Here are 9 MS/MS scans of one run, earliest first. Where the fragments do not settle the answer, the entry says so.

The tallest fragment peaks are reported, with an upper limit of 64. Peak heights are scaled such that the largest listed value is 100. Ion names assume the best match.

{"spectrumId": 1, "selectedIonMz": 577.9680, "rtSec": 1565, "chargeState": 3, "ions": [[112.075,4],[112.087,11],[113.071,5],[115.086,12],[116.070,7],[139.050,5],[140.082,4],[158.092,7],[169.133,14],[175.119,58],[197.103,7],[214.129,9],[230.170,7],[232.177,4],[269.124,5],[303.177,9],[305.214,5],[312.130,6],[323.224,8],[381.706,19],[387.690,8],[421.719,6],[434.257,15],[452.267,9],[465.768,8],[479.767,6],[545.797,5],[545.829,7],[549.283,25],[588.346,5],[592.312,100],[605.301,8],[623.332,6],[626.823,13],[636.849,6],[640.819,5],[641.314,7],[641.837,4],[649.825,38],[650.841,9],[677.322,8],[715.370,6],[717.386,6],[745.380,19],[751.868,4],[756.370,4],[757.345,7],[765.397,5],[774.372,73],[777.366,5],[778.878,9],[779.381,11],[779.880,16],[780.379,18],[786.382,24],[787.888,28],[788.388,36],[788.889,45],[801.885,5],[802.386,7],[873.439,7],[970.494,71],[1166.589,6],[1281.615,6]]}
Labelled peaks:
y1: 175.119
y2: 303.177
y6: 677.322
y7: 774.372
y7²⁺: 387.690
y8: 873.439
y9: 970.494
y11²⁺: 592.312
y12²⁺: 649.825
b1: 434.257
b2: 549.283
b4²⁺: 381.706
b6²⁺: 479.767
b10²⁺: 650.841
b11²⁺: 715.370
y1-NH3: 158.092
y7-NH3: 757.345
y11-NH3: 1166.589
y12-NH3: 1281.615
y12-H2O²⁺: 640.819
y12-NH3²⁺: 641.314
b4-NH3: 745.380
b5-NH3²⁺: 421.719
b10-H2O²⁺: 641.837
int. GR: 214.129
imm(R-NH3): 112.087
whole tag: 305.214
Ranked matches:
1) (tmtpro)-EDGRPVPSGTQ(deam)QR | very likely
2) (tmtpro)-EDGRPVPSGTQQ(deam)R | long shot
Formula: C65[13C]7H119N21[15N]2O26
Calculated mass: 1730.8872 Da
Residues the ladder does not order: G3-R4, S8-T10

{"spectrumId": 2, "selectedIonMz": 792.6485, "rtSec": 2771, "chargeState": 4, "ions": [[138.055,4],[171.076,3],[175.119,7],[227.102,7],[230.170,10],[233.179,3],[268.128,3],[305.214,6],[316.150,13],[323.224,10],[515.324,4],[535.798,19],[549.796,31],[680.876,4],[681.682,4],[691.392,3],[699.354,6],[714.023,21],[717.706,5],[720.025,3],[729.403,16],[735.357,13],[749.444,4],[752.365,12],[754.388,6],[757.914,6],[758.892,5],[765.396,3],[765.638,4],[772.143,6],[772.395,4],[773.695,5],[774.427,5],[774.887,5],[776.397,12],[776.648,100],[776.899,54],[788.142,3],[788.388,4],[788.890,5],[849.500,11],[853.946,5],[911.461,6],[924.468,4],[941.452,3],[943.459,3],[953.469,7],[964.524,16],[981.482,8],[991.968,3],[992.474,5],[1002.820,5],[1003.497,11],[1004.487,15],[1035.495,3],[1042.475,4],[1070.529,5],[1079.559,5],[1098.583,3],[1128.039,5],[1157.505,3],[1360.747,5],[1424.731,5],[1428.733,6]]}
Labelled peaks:
y3: 316.150
y5: 849.500
y6: 964.524
y7: 1079.559
y12²⁺: 853.946
y13²⁺: 911.461
y15²⁺: 1035.495
b7: 1098.583
b7²⁺: 549.796
b16³⁺: 735.357
b17³⁺: 773.695
y14-NH3²⁺: 953.469
y15-CH4SO²⁺: 1003.497
b2-NH3: 515.324
prec-CH4SO⁴⁺: 776.648
prec-H2O⁴⁺: 788.142
prec-NH3⁴⁺: 788.388
whole tag: 305.214
prec-CH4SO⁴⁺ iso1: 776.899
Ranked matches:
1) (tmtpro)-ARPPQEDM(ox)TDREQLTN(deam)DK(tmtpro)TPEA | very likely
Formula: C119[13C]14H217N33[15N]4O49S
Calculated mass: 3166.5698 Da
Residues the ladder does not order: A1-D7, M8-T9, R11-T15, K18-T19, P20-A22

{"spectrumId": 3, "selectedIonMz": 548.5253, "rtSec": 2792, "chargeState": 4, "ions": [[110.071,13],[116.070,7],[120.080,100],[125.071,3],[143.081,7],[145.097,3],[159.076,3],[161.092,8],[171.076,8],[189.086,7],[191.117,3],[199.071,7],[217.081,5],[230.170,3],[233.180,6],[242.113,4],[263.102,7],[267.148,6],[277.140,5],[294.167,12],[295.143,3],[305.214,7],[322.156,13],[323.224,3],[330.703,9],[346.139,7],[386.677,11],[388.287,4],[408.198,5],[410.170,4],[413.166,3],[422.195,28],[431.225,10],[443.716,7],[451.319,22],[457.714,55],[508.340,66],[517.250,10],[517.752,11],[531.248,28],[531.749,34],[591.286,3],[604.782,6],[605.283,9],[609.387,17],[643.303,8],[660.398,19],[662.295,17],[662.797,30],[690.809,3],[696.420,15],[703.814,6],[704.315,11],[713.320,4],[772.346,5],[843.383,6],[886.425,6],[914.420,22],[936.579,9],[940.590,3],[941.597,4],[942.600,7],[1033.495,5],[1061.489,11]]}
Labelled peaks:
y1: 451.319
y2: 508.340
y3: 609.387
y4: 696.420
b2: 294.167
b3: 431.225
b5: 643.303
b5²⁺: 322.156
b6: 772.346
b6²⁺: 386.677
b7: 843.383
b7²⁺: 422.195
b8: 914.420
b8²⁺: 457.714
b9: 1061.489
b9²⁺: 531.248
b10²⁺: 604.782
b11²⁺: 662.295
b2-NH3: 277.140
b12-H2O²⁺: 703.814
a8: 886.425
a9: 1033.495
int. AA: 143.081
int. AS: 159.076
int. ST-CO: 161.092
int. ST-H2O: 171.076
int. ST: 189.086
int. DT-H2O: 199.071
int. DT: 217.081
int. FD: 263.102
int. FF-CO: 267.148
int. FF: 295.143
int. FFD: 410.170
int. PDEA: 413.166
imm(H): 110.071
imm(F): 120.080
whole tag: 305.214
b9²⁺ iso1: 531.749
b10²⁺ iso1: 605.283
b12-H2O²⁺ iso1: 704.315
Ranked matches:
1) HRHPDEAAFFDTASTGK(tmtpro) | near certain
Formula: C90[13C]7H144N26[15N]2O30
Calculated mass: 2190.0779 Da
Residues the ladder does not order: H1-R2, P4-D5, T12-A13

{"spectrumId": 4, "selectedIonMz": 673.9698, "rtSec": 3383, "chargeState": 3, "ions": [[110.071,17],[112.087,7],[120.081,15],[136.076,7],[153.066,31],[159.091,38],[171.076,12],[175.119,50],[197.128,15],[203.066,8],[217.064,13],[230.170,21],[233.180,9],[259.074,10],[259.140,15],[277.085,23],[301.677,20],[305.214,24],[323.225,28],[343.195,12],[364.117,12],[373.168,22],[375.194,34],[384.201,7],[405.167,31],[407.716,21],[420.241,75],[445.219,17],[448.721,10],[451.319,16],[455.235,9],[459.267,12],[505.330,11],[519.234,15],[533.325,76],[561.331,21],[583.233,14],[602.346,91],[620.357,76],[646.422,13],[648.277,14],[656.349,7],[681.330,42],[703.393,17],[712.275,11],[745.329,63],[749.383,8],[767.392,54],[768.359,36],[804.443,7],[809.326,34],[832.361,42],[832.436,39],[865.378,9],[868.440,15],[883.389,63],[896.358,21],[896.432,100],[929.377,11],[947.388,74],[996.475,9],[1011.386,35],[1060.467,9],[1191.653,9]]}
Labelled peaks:
y1: 175.119
y4: 583.233
y5: 712.275
y6: 809.326
y6²⁺: 405.167
y7: 896.358
y8: 1011.386
b1: 420.241
b2: 533.325
b3: 620.357
b4: 767.392
b5: 896.432
b3-H2O: 602.346
b4-CH4SO: 703.393
b4-H2O: 749.383
b5-CH4SO: 832.436
a2: 505.330
a5: 868.440
int. DS: 203.066
int. M(ox)E-H2O: 259.074
int. M(ox)E: 277.085
int. SM(ox)E: 364.117
imm(R-NH3): 112.087
whole tag: 305.214
Ranked matches:
1) (tmtpro)-DISM(ox)EIDSPENMM(diox)R | toss-up
2) (tmtpro)-DISM(ox)EIDSPENM(diox)MR | toss-up

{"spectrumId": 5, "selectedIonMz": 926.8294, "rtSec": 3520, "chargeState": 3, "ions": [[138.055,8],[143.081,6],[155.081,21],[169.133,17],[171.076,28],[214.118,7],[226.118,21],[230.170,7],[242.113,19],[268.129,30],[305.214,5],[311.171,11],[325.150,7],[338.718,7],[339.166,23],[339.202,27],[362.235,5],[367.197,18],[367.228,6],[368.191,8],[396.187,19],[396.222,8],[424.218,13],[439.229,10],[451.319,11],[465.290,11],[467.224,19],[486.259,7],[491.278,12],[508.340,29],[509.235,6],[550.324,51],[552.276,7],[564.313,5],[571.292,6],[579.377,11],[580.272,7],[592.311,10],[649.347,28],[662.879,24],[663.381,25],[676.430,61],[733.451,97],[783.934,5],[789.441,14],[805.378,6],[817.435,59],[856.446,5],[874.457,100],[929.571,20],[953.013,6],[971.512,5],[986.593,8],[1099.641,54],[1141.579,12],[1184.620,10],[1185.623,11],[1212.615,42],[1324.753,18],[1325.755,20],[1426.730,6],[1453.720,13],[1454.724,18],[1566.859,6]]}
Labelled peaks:
y1: 451.319
b1: 362.235
b2: 491.278
b4: 649.347
b6: 817.435
b7: 874.457
b9²⁺: 564.313
b7-H2O: 856.446
a6: 789.441
int. GPA: 226.118
int. PGPAGE: 509.235
whole tag: 305.214
Ranked matches:
1) (tmtpro)-GETGPAGRPGEVGPPGPPGPAGEK(tmtpro) with an M+2 precursor | long shot

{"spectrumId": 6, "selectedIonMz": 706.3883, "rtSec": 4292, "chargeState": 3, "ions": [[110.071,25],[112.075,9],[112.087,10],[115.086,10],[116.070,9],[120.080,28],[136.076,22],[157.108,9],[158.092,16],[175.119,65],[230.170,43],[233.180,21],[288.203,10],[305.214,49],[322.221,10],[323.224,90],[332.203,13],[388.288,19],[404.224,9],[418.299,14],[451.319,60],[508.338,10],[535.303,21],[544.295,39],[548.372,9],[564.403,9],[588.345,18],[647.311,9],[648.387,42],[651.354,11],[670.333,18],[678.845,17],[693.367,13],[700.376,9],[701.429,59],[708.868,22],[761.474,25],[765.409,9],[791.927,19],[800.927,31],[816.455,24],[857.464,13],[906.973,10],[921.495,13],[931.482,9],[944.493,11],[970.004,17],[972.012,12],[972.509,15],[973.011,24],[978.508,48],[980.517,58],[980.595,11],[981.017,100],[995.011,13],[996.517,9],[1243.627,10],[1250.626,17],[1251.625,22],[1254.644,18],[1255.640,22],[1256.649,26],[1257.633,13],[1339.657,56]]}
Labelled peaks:
y1: 175.119
y3: 404.224
y5: 588.345
y6: 701.429
y7: 816.455
y8: 931.482
y9²⁺: 544.295
y12²⁺: 678.845
y14²⁺: 791.927
b2: 535.303
b3: 648.387
b4: 761.474
b9²⁺: 651.354
b10²⁺: 708.868
b11²⁺: 765.409
b12²⁺: 800.927
b13²⁺: 857.464
b14²⁺: 921.495
y1-H2O: 157.108
y1-NH3: 158.092
y12-NH3: 1339.657
y12-NH3²⁺: 670.333
imm(R-NH3): 112.087
whole tag: 305.214
Ranked matches:
1) (tmtpro)-TELLPGDRDN(deam)LAIQTR | near certain
Formula: C84[13C]7H154N24[15N]2O31
Calculated mass: 2116.1449 Da
Residues the ladder does not order: T1-E2, P5-D7

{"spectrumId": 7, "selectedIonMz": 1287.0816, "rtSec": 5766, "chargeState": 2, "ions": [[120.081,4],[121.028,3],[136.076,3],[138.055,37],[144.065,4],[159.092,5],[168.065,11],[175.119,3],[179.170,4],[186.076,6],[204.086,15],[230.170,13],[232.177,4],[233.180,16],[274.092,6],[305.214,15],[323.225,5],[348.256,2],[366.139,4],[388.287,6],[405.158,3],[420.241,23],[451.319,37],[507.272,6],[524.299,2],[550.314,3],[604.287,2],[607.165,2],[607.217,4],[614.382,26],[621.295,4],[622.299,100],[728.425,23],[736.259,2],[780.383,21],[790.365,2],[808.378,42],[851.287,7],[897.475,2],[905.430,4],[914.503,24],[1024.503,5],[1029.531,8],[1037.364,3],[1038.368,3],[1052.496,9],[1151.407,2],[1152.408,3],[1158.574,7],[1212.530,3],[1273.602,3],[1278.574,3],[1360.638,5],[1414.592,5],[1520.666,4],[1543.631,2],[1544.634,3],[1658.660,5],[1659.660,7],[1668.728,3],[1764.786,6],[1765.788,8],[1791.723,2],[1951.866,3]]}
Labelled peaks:
y1: 451.319
y2: 614.382
y3: 728.425
y4: 914.503
y5: 1029.531
y6: 1158.574
y7: 1273.602
y8: 1360.638
y9: 1520.666
y11: 1764.786
b1: 420.241
b2: 507.272
b3: 622.299
b4: 808.378
b5: 905.430
b6: 1052.496
b7: 1212.530
b9: 1414.592
b10: 1543.631
b11: 1658.660
y4-NH3: 897.475
b3-H2O: 604.287
b4-H2O: 790.365
a4: 780.383
a6: 1024.503
int. PFC(cam): 405.158
int. PFC(cam)SD: 607.217
int. PFC(cam)SDE: 736.259
imm(F): 120.081
imm(Y): 136.076
imm(W): 159.092
whole tag: 305.214
b10 iso1: 1544.634
b11 iso1: 1659.660
y11 iso1: 1765.788
Ranked matches:
1) (tmtpro)-DSDWPFC(cam)SDEDWNYK(tmtpro) with an M+1 precursor | near certain
Formula: C103[13C]14H160N22[15N]4O37S
Calculated mass: 2571.1510 Da
Residues the ladder does not order: none

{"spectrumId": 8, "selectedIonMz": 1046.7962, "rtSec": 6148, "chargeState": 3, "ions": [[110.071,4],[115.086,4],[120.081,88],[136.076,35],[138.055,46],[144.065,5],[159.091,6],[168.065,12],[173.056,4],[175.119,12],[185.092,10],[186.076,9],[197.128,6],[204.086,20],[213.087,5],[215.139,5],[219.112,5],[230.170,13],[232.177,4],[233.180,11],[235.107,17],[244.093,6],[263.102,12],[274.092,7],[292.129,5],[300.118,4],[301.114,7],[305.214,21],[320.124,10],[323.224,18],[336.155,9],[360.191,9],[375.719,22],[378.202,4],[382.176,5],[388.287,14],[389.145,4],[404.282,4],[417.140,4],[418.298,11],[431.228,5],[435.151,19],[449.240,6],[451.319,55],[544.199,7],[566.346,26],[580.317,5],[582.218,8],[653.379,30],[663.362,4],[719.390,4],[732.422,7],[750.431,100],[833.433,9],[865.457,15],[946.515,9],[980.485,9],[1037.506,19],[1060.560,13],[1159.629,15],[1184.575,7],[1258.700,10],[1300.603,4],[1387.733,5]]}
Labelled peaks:
y1: 451.319
y2: 566.346
y3: 653.379
y4: 750.431
y4²⁺: 375.719
y5: 865.457
y6: 980.485
y7: 1037.506
y8: 1184.575
b2: 215.139
b3: 378.202
b4: 449.240
y4-H2O: 732.422
b2-H2O: 197.128
b3-H2O: 360.191
b4-H2O: 431.228
int. GD: 173.056
int. PS: 185.092
int. DP: 213.087
int. FA: 219.112
int. YA: 235.107
int. GDA: 244.093
int. FD: 263.102
int. DPS: 300.118
int. AGGD: 301.114
int. FDG: 320.124
int. TYA: 336.155
int. AYF: 382.176
int. DGFD: 435.151
imm(F): 120.081
imm(Y): 136.076
whole tag: 305.214
Ranked matches:
1) LTYAYFAGGDAGDAFDGFDFGDDPSDK(tmtpro) | very likely
Formula: C136[13C]7H193N29[15N]2O49
Calculated mass: 3137.3739 Da
Residues the ladder does not order: L1-T2, Y5-D19

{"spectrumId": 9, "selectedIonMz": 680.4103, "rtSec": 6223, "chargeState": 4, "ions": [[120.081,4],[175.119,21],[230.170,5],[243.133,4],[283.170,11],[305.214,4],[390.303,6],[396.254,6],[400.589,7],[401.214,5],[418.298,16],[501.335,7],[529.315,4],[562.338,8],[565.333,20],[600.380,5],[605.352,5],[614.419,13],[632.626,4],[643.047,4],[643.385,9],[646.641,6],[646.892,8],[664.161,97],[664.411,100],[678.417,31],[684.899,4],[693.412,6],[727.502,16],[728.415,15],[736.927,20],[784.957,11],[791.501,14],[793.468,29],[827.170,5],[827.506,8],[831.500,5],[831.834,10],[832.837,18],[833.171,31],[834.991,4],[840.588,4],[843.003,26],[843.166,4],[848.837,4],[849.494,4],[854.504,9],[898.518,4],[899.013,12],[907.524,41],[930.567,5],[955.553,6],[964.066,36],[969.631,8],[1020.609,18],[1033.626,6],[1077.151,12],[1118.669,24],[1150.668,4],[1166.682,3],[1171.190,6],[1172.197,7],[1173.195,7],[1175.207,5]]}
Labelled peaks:
y1: 175.119
y3: 401.214
y5: 930.567
y7²⁺: 600.380
y7³⁺: 400.589
y9²⁺: 693.412
y10²⁺: 736.927
y11²⁺: 793.468
y11³⁺: 529.315
y12²⁺: 843.003
y12³⁺: 562.338
y13²⁺: 907.524
y13³⁺: 605.352
y14²⁺: 964.066
y14³⁺: 643.047
y15²⁺: 1020.609
y16²⁺: 1077.151
y17²⁺: 1150.668
b1: 418.298
b2: 565.333
b3: 678.417
b4: 791.501
b6: 1033.626
y9-NH3²⁺: 684.899
y10-NH3²⁺: 728.415
y11-NH3²⁺: 784.957
y13-H2O²⁺: 898.518
y13-NH3²⁺: 899.013
y14-NH3²⁺: 955.553
y17-CH4SO²⁺: 1118.669
b2-CH4SO: 501.335
b3-CH4SO: 614.419
b4-CH4SO: 727.502
b5-CH4SO: 840.588
b6-CH4SO: 969.631
a1: 390.303
prec-CH4SO⁴⁺: 664.161
int. LE: 243.133
whole tag: 305.214
y14³⁺ iso1: 643.385
prec-CH4SO⁴⁺ iso1: 664.411
Ranked matches:
1) (tmtpro)-LM(ox)LLLEVISGERLPK(tmtpro)PER with an M+1 precursor | near certain
Formula: C110[13C]14H215N27[15N]4O33S
Calculated mass: 2716.6170 Da
Residues the ladder does not order: G10-E11, R12-L13, P14-K15, P16-E17

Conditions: This one is from Homo sapiens. Digestion was done with trypsin. The instrument in this experiment was Orbitrap Exploris 480; ions were fragmented by HCD.